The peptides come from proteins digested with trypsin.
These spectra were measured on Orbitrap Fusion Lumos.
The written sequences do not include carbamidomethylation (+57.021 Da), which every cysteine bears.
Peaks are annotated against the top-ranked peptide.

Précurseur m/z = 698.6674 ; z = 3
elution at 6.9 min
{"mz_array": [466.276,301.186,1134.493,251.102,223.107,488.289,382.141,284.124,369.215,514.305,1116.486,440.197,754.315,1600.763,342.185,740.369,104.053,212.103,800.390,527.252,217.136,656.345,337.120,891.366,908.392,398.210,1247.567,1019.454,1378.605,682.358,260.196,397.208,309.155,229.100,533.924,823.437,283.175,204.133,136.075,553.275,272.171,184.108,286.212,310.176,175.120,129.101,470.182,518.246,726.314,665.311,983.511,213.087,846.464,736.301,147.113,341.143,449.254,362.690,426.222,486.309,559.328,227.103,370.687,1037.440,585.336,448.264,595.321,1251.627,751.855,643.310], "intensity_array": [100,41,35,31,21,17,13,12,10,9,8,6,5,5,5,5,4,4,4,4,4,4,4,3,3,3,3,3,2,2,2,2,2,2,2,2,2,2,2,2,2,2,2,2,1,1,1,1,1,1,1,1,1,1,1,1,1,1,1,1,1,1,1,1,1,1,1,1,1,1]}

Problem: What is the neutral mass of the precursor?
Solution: With 1.00728 as the proton mass, (m/z − 1.00728) × 3 = 2092.980 Da.

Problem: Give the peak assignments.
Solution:
175.120,y1
272.171,y2
466.276,y4
846.464,y7
983.511,y8
751.855,y12++
800.390,y13++
251.102,b2
382.141,b3
448.264,y4-H2O
449.254,y4-NH3
223.107,a2
213.087,int DP
227.103,int PE
341.143,int PEN
342.185,int MIP
518.246,int HHKD
754.315,int PENEFH
104.053,imm M
136.075,imm Y

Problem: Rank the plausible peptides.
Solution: SYMIPENEFHHKDPPPR (near certain)

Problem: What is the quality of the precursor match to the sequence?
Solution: Computed m/z 698.6669, giving +0.7 ppm error.

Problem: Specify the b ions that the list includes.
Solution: b2 and b3.

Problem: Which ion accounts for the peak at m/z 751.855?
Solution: You are looking at y12++ at m/z 751.855, which corresponds to the last 12 residues (ENEFHHKDPPPR), charge 2+.